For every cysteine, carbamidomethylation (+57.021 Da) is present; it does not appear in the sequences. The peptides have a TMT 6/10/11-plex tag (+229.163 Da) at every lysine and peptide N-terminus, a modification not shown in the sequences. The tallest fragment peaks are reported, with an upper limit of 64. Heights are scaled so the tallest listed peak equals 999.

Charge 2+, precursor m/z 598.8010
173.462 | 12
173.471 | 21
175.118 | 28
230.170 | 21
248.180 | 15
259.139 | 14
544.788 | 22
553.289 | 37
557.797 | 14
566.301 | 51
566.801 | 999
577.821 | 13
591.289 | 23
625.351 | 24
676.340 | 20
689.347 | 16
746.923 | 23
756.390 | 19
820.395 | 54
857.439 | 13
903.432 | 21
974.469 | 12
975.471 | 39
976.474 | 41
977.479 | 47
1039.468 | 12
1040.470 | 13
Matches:
1. M[+15.9949]GSPAMTTR, 0.90
PTMs: oxidation on M1; Formula: C45[13C]4H86N13[15N]O16S2; Precursor error: -1.5 ppm; Explained intensity: 76%; Bond coverage: 4 of 8; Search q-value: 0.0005; Taxon: Chaetomium thermophilum; Observed mass: 1195.587 Da
Fragment assignments:
y1	175.118
tag ion	230.170
y2-NH3	259.139
precursor-CH4SO 2+	566.801
b5-CH4SO	625.351
y6	676.340
b5	689.347
b6-CH4SO	756.390
b6	820.395
b7-CH4SO	857.439
b7-H2O	903.432

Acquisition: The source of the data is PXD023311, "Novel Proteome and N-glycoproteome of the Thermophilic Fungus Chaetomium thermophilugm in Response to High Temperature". Sample source (organism): Thermochaetoides thermophila. Experimental condition: strain: CGMCC 3.17990; material: mycelium; medium: CCM medium; time: 3 days growth; temperature: 30, 50 and 55 °C mixed in one TMT set; fraction: 2. The digest was prepared with trypsin. Fragmentation by HCD; spectra measured on Q Exactive Plus.